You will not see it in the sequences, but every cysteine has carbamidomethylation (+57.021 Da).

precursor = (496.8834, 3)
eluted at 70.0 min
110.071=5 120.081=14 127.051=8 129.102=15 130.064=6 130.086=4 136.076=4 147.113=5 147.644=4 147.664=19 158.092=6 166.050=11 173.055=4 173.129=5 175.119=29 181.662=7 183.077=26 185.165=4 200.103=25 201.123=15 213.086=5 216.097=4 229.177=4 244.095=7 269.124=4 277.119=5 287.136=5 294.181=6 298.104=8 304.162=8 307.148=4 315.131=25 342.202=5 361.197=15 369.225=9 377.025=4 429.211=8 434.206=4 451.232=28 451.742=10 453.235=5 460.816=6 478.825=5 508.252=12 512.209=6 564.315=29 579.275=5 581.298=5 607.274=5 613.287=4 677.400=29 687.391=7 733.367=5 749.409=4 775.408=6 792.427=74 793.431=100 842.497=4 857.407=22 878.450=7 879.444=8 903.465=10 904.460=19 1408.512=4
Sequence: GDEVACPFHDWR - 0.90
PTMs: only the fixed ones | Molecular formula: C65H89N19O20S | Share of listed intensity explained: 15% | Bond coverage: 5 of 11 | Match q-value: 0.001 | Organism: Mycobacterium tuberculosis | Neutral mass: 1487.628 Da | Order not shown by the fragments: G1-D2, E3-C6, P7-F8, H9-D10
Explained peaks: 110.071 [immonium H], 120.081 [immonium F], 158.092 [y1-NH3], 173.055 [b2], 175.119 [y1], 307.148 [y4++], 361.197 [y2], 429.211 [y6++], 613.287 [y4], 857.407 [y6]
Probable second peptide in the scan: AQDLLFER [z=2] - 200.103 [b2], 304.162 [y2], 315.131 [b3], 451.232 [y3], 564.315 [y4], 677.400 [y5], 792.427 [y6]

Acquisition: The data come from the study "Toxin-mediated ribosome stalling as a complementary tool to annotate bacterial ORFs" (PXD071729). The specimen is from Mycobacterium tuberculosis H37Rv. The proteins had been digested by trypsin. Instrument for these spectra: Orbitrap Eclipse.